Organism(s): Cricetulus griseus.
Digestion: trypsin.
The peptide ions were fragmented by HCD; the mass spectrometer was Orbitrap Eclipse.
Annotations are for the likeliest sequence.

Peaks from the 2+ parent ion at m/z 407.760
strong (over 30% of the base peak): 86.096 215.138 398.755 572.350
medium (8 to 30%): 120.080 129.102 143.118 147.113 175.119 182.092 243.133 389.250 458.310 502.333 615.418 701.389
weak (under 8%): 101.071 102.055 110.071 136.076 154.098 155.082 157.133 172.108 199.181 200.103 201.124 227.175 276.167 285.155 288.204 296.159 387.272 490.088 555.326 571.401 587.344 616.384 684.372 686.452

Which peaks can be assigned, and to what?
175.12 y1
276.17 y2
389.25 y3
502.33 y4
615.42 y5
686.45 y6
200.10 b2
182.09 b2-H2O
296.16 b3-NH3
101.07 a1
172.11 a2
398.76 precursor-H2O++
199.18 internal II-CO
215.14 internal LT
227.18 internal II
86.10 imm(L/I)

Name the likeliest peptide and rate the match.
QAIILTR
Confidence: confident, 99%

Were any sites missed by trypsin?
No, none.

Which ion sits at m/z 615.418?
The signal at m/z 615.418 corresponds to y5, namely the last 5 residues (IILTR), charge 1+.

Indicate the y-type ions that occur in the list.
y1, y2, y3, y4, y5 and y6.